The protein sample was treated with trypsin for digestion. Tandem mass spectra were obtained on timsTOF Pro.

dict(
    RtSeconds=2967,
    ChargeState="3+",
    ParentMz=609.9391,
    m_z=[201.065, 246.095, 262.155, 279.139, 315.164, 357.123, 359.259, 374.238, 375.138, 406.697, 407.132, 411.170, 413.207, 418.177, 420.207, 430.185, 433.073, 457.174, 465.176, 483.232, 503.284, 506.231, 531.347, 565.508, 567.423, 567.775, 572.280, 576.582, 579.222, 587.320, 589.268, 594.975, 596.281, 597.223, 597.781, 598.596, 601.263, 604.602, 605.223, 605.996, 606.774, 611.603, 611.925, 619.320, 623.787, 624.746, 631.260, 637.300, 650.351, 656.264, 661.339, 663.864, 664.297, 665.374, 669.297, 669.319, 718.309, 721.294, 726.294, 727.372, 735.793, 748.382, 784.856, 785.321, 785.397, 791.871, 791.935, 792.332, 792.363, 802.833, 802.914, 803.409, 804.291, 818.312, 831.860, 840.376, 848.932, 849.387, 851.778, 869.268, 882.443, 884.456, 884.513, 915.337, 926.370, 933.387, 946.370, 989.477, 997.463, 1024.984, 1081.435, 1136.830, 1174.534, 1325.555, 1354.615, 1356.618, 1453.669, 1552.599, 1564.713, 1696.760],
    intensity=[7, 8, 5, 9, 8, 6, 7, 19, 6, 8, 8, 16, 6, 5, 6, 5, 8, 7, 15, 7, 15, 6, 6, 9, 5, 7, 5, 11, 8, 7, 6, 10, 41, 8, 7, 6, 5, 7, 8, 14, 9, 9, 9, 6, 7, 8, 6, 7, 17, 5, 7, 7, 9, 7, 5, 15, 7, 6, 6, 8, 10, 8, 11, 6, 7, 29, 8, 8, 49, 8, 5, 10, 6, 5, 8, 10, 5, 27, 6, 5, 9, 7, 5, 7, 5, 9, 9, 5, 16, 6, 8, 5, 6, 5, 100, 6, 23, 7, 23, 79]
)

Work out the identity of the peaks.
y3 374.24
y4 503.28
y5 650.35
y7 882.44
y8 997.46
y9²⁺ 567.78
y10²⁺ 596.28
y11 1354.62
y12 1453.67
y13²⁺ 791.87
y14 1696.76
b2 246.10
b3 375.14
b8 946.37
b11 1325.56
y10-NH3 1174.53
y11-NH3²⁺ 669.30
y13-H2O 1564.71
y14-NH3²⁺ 840.38
b3-H2O 357.12
b4-NH3 457.17
b8-NH3²⁺ 465.18

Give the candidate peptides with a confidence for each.
1. MNEVYGHDMTFELNK, 99%

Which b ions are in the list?
b2, b3, b8 and b11.

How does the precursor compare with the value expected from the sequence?
The error is -0.7 ppm, given a calculated m/z of 609.9395.

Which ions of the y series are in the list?
y3, y4, y5, y7, y8, y9, y10, y11, y12, y13 and y14.